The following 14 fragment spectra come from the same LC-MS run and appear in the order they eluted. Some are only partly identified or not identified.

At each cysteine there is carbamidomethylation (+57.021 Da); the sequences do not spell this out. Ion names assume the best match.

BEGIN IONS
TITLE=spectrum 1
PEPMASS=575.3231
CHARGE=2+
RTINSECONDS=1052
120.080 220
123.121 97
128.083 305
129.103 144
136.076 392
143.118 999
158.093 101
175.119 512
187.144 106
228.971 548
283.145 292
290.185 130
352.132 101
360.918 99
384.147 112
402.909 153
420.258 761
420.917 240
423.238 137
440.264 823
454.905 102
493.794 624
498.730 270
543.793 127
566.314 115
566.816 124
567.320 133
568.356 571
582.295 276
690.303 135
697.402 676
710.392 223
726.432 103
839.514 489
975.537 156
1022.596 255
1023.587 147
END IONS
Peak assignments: 175.119: y1 +R | 440.264: y4 +PPA | 568.356: y5 +K | 697.402: y6 +E | 839.514: y7 +K[Methyl] | 420.258: y7++ | 493.794: y8++ +F | 582.295: b4 | 710.392: b5 +K | 975.537: b8 +PPA | 158.093: y1-NH3 | 423.238: y4-NH3 | 283.145: a2 | 566.314: precursor-H2O++ | 566.816: precursor-NH3++ | 290.185: internal-FK[Methyl] | 120.080: imm. F | 136.076: imm. Y | 567.320: precursor-NH3++ isotope
Call: YFK[Methyl]EKPPAR - 90%
Mods: methylation on K3
Molecular formula: C55H84N14O13
Mass error: -2.2 ppm
Matched intensity: 63%
Order not shown by the fragments: P6-A8

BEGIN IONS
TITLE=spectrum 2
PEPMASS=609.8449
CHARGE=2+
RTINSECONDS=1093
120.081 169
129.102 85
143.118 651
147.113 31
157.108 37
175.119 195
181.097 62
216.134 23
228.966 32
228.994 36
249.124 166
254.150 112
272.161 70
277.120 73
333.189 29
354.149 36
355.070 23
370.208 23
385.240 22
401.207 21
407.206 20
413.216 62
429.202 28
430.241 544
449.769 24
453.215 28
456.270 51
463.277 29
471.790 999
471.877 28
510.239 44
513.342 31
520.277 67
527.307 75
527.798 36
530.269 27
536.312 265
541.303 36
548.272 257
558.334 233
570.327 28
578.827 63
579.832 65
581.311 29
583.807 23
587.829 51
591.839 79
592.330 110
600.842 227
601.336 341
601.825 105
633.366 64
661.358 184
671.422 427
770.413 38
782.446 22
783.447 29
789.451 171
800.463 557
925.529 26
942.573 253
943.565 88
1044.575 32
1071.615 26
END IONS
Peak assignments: 175.119: y1 +R | 333.189: y3 +GT | 430.241: y4 +P | 558.334: y5 +K | 671.422: y6 +L | 800.463: y7 +E | 942.573: y8 +K[Methyl] | 471.790: y8++ | 1071.615: y9 +E | 536.312: y9++ | 277.120: b2 +FE | 548.272: b4 +K[Methyl]E | 661.358: b5 +L | 789.451: b6 +K | 1044.575: b9 +PGT | 157.108: y1-H2O | 413.216: y4-NH3 | 782.446: y7-H2O | 463.277: y8-NH3++ | 527.307: y9-H2O++ | 527.798: y9-NH3++ | 249.124: a2 | 520.277: a4 | 633.366: a5 | 600.842: precursor-H2O++ | 601.336: precursor-NH3++ | 254.150: internal-EK[Methyl]-H2O | 272.161: internal-EK[Methyl] | 513.342: internal-K[Methyl]ELK | 120.081: imm. F
Call: FEK[Methyl]ELKPGTR - 90%
Mods: methylation on K3
Molecular formula: C55H91N15O16
Mass error: -1.3 ppm
Matched intensity: 74%
Order not shown by the fragments: G8-T9

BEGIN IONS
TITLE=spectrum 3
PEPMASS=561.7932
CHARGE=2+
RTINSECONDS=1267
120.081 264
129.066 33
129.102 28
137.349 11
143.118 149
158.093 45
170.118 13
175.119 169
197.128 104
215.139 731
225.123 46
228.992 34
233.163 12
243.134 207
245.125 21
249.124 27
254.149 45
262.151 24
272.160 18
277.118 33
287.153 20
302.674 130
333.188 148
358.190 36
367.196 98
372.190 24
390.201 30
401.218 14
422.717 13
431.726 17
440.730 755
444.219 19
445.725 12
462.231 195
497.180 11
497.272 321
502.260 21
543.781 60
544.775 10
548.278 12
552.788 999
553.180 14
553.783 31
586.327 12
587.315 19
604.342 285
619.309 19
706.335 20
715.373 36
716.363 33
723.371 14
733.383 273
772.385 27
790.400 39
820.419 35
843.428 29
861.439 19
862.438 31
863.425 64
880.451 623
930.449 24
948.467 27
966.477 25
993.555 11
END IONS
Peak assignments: 175.119: y1 +R | 262.151: y2 +S | 333.188: y3 +A | 462.231: y4 +E | 604.342: y5 +K[Methyl] | 302.674: y5++ | 733.383: y6 +E | 367.196: y6++ | 880.451: y7 +F | 440.730: y7++ | 497.272: y8++ +I | 243.134: b2 +EI | 390.201: b3 +F | 790.400: b6 +EK[Methyl]E | 861.439: b7 +A | 948.467: b8 +S | 158.093: y1-NH3 | 245.125: y2-NH3 | 444.219: y4-H2O | 586.327: y5-H2O | 587.315: y5-NH3 | 715.373: y6-H2O | 716.363: y6-NH3 | 358.190: y6-H2O++ | 862.438: y7-H2O | 863.425: y7-NH3 | 431.726: y7-H2O++ | 225.123: b2-H2O | 372.190: b3-H2O | 772.385: b6-H2O | 843.428: b7-H2O | 930.449: b8-H2O | 215.139: a2 | 552.788: precursor-H2O++ | 249.124: internal-FE-CO | 254.149: internal-EK[Methyl]-H2O | 272.160: internal-EK[Methyl] | 277.118: internal-FE | 120.081: imm. F
Call: EIFEK[Methyl]EASR - 90%
Mods: methylation on K5
Molecular formula: C49H79N13O17
Mass error: +0.1 ppm
Matched intensity: 89%
Order not shown by the fragments: none

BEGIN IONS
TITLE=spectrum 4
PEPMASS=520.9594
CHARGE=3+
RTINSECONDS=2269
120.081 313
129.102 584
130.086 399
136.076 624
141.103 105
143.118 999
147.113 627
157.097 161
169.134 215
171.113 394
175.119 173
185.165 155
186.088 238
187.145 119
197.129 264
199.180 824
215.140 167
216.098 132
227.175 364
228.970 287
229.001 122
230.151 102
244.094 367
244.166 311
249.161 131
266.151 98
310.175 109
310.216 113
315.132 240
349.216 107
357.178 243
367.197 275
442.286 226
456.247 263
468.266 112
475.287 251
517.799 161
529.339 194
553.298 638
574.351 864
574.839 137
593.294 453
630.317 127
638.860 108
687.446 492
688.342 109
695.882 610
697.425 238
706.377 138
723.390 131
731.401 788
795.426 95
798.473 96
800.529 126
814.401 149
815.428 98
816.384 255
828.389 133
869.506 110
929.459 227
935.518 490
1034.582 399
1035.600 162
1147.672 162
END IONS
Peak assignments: 147.113: y1 +K | 310.175: y2 +Y | 367.197: y3 +G | 593.294: y5 +PE | 706.377: y6 +L | 935.518: y8 +SK[Methyl] | 468.266: y8++ | 1034.582: y9 +V | 517.799: y9++ | 1147.672: y10 +L | 638.860: y11++ +E | 695.882: y12++ +N | 731.401: y13++ +A | 171.113: b2 +VA | 129.102: y1-H2O | 130.086: y1-NH3 | 143.118: a2 | 315.132: internal-ANE | 357.178: internal-NEL | 456.247: internal-NELV | 136.076: imm. Y
Call: VANELVSK[Methyl]LPEGYK - 90%
Mods: methylation on K8
Molecular formula: C71H117N17O22
Mass error: +0.3 ppm
Matched intensity: 46%
Order not shown by the fragments: S7-K8, P10-E11

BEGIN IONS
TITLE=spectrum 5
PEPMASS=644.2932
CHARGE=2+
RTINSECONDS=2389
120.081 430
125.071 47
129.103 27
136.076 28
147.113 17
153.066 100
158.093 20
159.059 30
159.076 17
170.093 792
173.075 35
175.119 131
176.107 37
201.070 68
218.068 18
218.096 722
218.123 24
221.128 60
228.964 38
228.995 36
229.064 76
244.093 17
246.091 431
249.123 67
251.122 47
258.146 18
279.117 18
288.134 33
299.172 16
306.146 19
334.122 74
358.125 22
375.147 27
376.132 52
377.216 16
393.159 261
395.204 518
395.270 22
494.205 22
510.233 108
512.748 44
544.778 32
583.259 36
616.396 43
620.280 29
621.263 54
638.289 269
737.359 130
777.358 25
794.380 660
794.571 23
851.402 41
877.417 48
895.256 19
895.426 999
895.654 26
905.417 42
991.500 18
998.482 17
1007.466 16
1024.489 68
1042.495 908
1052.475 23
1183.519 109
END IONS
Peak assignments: 175.119: y1 +R | 395.204: y3 +GY | 510.233: y4 +N[Deamidated] | 638.289: y5 +Q | 737.359: y6 +V | 794.380: y7 +G | 895.426: y8 +T | 1042.495: y9 +F | 246.091: b2 +NM | 393.159: b3 +F | 494.205: b4 +T | 158.093: y1-NH3 | 621.263: y5-NH3 | 777.358: y7-NH3 | 877.417: y8-H2O | 1024.489: y9-H2O | 512.748: y9-H2O++ | 229.064: b2-NH3 | 375.147: b3-H2O | 376.132: b3-NH3 | 218.096: a2 | 159.076: internal-TG | 221.128: internal-FT-CO | 244.093: internal-QN[Deamidated] | 249.123: internal-FT | 251.122: internal-MF-CO | 258.146: internal-TGV | 279.117: internal-MF | 288.134: internal-FTG-H2O | 306.146: internal-FTG | 120.081: imm. F | 136.076: imm. Y
Call: NMFTGVQN[Deamidated]GYR - 99%
Mods: deamidation on N8
Molecular formula: C55H82N16O18S
Mass error: +0.4 ppm
Matched intensity: 77%
Order not shown by the fragments: N1-M2, G9-Y10

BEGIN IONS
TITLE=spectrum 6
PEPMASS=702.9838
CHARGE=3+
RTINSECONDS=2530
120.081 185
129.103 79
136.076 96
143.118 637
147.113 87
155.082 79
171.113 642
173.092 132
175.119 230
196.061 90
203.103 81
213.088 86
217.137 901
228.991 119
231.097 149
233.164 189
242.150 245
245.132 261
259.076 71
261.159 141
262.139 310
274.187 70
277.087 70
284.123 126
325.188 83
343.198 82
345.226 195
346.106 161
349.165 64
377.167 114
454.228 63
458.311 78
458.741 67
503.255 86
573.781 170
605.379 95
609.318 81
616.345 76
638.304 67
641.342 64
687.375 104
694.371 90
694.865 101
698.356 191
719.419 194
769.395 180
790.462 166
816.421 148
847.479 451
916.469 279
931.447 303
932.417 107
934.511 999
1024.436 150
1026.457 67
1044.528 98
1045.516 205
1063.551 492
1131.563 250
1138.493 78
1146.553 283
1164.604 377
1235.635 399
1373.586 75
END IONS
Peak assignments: 147.113: y1 +K | 262.139: y2 +D | 377.167: y3 +N[Deamidated] | 1024.436: y9 | 1138.493: y10 +N | 245.132: b2 +MI | 129.103: y1-H2O | 217.137: a2 | 120.081: imm. F | 136.076: imm. Y
Call: MIVYNNPHNPTGMNFN[Deamidated]DK - 70%

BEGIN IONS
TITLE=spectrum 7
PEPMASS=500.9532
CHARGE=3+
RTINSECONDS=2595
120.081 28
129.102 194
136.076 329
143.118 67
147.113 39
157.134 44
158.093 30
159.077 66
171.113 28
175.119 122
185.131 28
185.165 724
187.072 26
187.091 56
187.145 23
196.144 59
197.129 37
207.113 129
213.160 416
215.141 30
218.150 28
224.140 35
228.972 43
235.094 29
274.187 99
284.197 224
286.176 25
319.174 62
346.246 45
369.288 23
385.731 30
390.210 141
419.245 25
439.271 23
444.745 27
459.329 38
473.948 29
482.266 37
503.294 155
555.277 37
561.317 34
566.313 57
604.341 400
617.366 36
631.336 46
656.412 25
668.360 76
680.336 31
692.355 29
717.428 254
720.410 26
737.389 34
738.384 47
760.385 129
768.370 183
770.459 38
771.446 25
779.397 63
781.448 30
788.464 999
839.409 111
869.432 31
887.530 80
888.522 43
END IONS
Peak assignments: 147.113: y1 +K | 346.246: y3 +GK[Methyl] | 459.329: y4 +I | 720.410: y6 +NM[Oxidation] | 187.072: b2 +DA | 555.277: b5 +PK[Methyl]E | 668.360: b6 +L | 781.448: b7 +L | 129.102: y1-H2O | 656.412: y6-CH4SO | 159.077: a2
Call: DAPK[Methyl]ELLNM[Oxidation]IGK[Methyl]K - 30%; DAPKE[Methyl]LLNM[Oxidation]IGK[Methyl]K - 10%

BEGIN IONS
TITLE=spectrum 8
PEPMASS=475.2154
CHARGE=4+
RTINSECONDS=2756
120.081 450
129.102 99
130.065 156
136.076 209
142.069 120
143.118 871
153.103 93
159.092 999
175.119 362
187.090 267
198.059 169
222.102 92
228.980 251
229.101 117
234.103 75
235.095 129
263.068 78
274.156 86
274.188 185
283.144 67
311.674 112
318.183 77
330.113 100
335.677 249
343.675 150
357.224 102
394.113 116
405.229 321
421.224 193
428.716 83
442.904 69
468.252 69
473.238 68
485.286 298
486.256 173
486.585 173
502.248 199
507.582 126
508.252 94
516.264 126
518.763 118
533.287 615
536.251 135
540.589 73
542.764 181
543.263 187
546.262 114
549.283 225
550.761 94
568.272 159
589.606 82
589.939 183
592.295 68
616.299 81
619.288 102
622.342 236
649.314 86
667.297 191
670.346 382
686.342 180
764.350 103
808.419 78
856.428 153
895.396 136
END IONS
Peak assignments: 175.119: y1 +R | 274.188: y2 +V | 405.229: y3 +M | 533.287: y4 +Q | 670.346: y5 +H | 335.677: y5++ | 856.428: y6 +W | 428.716: y6++ | 542.764: y8++ +PM | 616.299: y9++ +F | 502.248: y11+++ +MK[Methyl] | 540.589: y12+++ +D | 394.113: b3 +M[Oxidation]MD | 516.264: y4-NH3 | 330.113: b3-CH4SO | 536.251: internal-DMK[Methyl]F | 120.081: imm. F | 159.092: imm. W | 543.263: y8++ isotope
Call: M[Oxidation]MDMK[Methyl]FPMWHQMVR - 40%; MM[Oxidation]DMK[Methyl]FPMWHQMVR - 30%; MMDM[Oxidation]K[Methyl]FPMWHQMVR - 10%; M[Oxidation]MD[Methyl]MKFPMWHQMVR - 5%

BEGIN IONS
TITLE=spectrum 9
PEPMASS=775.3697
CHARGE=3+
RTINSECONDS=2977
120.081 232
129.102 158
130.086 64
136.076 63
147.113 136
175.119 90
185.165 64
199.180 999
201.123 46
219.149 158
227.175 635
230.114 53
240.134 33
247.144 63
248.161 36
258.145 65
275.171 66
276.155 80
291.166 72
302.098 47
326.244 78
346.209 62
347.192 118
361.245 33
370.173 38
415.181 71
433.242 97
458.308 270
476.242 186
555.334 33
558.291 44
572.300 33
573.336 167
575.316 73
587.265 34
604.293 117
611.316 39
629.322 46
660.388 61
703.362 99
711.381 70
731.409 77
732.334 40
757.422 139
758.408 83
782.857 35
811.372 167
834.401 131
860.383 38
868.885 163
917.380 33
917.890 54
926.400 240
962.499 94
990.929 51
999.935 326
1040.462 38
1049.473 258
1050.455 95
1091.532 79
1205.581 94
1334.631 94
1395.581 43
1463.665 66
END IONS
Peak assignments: 147.113: y1 +K | 276.155: y2 +E | 347.192: y3 +A | 604.293: y5 +QE | 834.401: y7 +MV | 962.499: y8 +K | 1091.532: y9 +E | 1205.581: y10 +N | 1334.631: y11 +E | 1463.665: y12 +E | 732.334: y12++ | 782.857: y13++ +T | 868.885: y15++ +DG | 926.400: y16++ +D | 999.935: y17++ +F | 1049.473: y18++ +V | 227.175: b2 +LI | 326.244: b3 +V | 703.362: b6 +FDD | 811.372: b14++ | 129.102: y1-H2O | 130.086: y1-NH3 | 258.145: y2-H2O | 587.265: y5-NH3 | 917.890: y16-NH3++ | 990.929: y17-H2O++ | 1040.462: y18-H2O++ | 199.180: a2 | 219.149: internal-VF-CO | 247.144: internal-VF | 120.081: imm. F
Call: LIVFDDGTEENEKMVQEAEK - 75%

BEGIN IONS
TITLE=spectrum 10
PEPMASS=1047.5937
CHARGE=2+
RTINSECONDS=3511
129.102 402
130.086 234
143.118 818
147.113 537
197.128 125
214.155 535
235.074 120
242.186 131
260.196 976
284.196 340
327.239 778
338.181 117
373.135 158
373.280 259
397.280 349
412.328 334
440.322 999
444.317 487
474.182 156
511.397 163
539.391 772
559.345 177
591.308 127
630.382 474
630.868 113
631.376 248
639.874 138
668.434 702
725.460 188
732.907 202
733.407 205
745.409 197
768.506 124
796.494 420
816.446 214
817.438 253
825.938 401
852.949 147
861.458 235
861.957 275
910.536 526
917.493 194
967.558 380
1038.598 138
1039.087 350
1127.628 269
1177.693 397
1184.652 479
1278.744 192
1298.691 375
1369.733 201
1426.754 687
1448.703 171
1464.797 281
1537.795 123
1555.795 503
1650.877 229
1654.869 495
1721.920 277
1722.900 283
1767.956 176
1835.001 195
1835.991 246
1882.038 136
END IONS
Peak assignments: 147.113: y1 +K | 260.196: y2 +L | 373.280: y3 +I | 444.317: y4 +A | 559.345: y5 +D | 630.382: y6 +A | 745.409: y7 +D | 816.446: y8 +A | 917.493: y9 +T | 1127.628: y11 +PL | 1184.652: y12 +G | 1298.691: y13 +N | 1369.733: y14 +A | 1426.754: y15 +G | 1555.795: y16 +E | 1654.869: y17 +V | 1767.956: y18 +I | 214.155: b2 +AK[Methyl] | 327.239: b3 +L | 440.322: b4 +I | 539.391: b5 +V | 668.434: b6 +E | 725.460: b7 +G | 796.494: b8 +A | 910.536: b9 +N | 967.558: b10 +G | 1177.693: b12 +PL | 1278.744: b13 +T | 639.874: b13++ | 1464.797: b15 +AD | 732.907: b15++ | 1650.877: b17 +AD | 825.938: b17++ | 1721.920: b18 +A | 861.458: b18++ | 1835.001: b19 +I | 129.102: y1-H2O | 130.086: y1-NH3 | 242.186: y2-H2O | 1537.795: y16-H2O | 197.128: b2-NH3 | 630.868: b13-H2O++ | 852.949: b18-NH3++ | 412.328: a4 | 511.397: a5 | 1038.598: precursor-H2O++ | 1039.087: precursor-NH3++ | 373.135: internal-ADAD | 733.407: b15++ isotope | 861.957: b18++ isotope | 1835.991: b19 isotope
Call: AK[Methyl]LIVEGANGPLTADADAILK - 90%
Mods: methylation on K2
Molecular formula: C93H160N24O30
Mass error: -0.2 ppm
Matched intensity: 85%
Order not shown by the fragments: A1-K2, P11-L12

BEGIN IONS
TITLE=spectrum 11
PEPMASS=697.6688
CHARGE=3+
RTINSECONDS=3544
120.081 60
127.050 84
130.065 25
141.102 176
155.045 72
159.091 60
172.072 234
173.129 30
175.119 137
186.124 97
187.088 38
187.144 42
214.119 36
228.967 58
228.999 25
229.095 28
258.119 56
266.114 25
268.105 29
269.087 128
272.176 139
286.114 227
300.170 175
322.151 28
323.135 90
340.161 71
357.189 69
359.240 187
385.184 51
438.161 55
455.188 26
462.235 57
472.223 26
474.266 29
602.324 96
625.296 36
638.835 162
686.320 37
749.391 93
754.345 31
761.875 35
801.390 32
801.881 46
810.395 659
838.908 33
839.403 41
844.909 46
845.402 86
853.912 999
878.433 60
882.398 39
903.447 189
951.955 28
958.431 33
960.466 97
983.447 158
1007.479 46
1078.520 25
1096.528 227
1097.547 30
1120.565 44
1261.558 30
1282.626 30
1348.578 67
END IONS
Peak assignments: no assignments
Call: no reliable match

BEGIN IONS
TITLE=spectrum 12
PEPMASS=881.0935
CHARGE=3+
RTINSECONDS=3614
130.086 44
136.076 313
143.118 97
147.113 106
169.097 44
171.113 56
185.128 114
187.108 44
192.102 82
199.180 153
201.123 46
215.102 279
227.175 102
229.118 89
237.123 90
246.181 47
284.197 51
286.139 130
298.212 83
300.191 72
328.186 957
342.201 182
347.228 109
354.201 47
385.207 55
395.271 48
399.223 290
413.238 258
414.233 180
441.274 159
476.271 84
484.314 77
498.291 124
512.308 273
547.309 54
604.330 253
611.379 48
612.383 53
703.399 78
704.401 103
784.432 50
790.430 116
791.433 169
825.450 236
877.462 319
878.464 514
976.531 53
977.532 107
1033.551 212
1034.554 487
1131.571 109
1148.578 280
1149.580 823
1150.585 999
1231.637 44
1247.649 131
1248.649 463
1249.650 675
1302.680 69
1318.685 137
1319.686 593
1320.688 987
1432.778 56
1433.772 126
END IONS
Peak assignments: 147.113: y1 +K | 825.450: y6 | 1131.571: y19++ | 130.086: y1-NH3 | 237.123: a2 | 136.076: imm. Y
Call: YTDPAYLAQHAMEPLDPEFYK[Methyl]K - 25%; YTDPAYLAQHAMEPLDPE[Methyl]FYKK - 5%

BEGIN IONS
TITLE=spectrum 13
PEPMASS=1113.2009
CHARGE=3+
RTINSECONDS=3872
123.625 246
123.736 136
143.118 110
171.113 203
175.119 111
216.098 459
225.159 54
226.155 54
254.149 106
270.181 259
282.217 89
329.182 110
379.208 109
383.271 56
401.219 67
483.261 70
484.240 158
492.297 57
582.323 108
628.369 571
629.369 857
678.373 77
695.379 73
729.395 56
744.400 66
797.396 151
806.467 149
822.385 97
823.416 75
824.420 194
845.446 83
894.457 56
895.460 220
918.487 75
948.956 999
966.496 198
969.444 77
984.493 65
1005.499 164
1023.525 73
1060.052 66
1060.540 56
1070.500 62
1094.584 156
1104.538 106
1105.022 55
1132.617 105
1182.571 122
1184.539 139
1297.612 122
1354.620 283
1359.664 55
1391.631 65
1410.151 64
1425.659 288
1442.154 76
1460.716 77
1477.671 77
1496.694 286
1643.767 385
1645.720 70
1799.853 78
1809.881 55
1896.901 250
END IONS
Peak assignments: 175.119: y1 +R | 797.396: y7 | 969.444: y9 +GD | 1070.500: y10 +T | 1184.539: y11 +N | 1297.612: y12 +I | 1391.631: y26++ | 1442.154: y27++ +T | 1477.671: y28++ +A | 171.113: b2 +AV | 270.181: b3 +V | 383.271: b4 +L | 1354.620: y25-NH3++ | 1410.151: y27-CH4SO++ | 143.118: a2
Call: AVVLATGGMGM[Oxidation]LYAHTTN[Deamidated]AYINTGDGYSMALR isolated at M+1 - 30%; AVVLATGGMGM[Oxidation]LYAHTTNAYINTGDGYSMALR isolated at M+2 - 30%; AVVLATGGM[Oxidation]GMLYAHTTNAYINTGDGYSMALR isolated at M+2 - 25%

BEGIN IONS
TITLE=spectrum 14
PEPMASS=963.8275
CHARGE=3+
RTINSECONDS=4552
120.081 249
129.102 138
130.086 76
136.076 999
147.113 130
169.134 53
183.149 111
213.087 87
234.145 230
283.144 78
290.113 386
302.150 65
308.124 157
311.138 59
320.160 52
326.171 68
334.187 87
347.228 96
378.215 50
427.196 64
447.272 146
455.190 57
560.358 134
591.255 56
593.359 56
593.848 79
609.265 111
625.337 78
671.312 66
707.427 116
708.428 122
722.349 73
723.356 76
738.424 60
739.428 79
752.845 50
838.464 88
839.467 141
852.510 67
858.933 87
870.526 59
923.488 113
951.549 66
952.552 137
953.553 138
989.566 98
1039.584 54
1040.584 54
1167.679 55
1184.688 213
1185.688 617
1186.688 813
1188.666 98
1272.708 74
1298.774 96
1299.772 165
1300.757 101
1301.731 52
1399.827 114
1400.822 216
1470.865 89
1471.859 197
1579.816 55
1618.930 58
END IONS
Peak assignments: 870.526: y8 | 1185.688: y11 +AMI | 1272.708: y12 +S | 120.081: imm. F | 1186.688: y11 isotope
Call: GGHGSAPHETIDPVFISAMIVNALQGIR isolated at M+2 - 60%; LPVLYVSSVTFGSPEMNQIFITTMSK - 5%

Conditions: Experimental condition: organism: Metallosphaera javensis; material: whole cells; treatment: none (host monoculture). The proteins had been digested by trypsin. Mass spectrometer: Orbitrap Exploris 480. Fragmentation method: HCD.